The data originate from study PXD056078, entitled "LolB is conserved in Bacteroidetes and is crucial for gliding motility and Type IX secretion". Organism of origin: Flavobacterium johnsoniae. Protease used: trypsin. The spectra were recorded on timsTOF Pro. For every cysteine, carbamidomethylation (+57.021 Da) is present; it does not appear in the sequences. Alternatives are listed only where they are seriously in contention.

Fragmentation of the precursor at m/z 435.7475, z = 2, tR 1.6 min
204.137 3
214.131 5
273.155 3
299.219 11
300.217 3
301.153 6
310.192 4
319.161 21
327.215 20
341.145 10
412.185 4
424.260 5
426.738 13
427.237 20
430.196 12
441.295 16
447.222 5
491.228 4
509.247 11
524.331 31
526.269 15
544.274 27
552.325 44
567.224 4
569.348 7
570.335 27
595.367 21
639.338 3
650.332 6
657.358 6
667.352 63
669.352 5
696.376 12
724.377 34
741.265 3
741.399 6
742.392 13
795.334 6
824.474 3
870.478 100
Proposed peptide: GRIPQN[Deamidated]GK - 0.98
Modified residues: deamidation on N6 | Calculated monoisotopic mass: 869.4719 Da | Precursor mass error: +9.8 ppm | Observed mass: 869.480 Da | Order not fixed by the main ion series: G1-R2
Ion assignments: y2 (204.14) | b2 (214.13) | a3 (299.22) | y3-H2O (301.15) | b3-NH3 (310.19) | y3 (319.16) | b3 (327.22) | internal PQN[Deamidated] (341.15) | b4 (424.26) | precursor-H2O²⁺ (426.74) | precursor-NH3²⁺ (427.24) | y4-NH3 (430.20) | y4 (447.22) | a5 (524.33) | y5 (544.27) | b5 (552.33) | b6-NH3 (650.33) | y6 (657.36) | b6 (667.35) | a7 (696.38) | b7 (724.38) | precursor (870.48)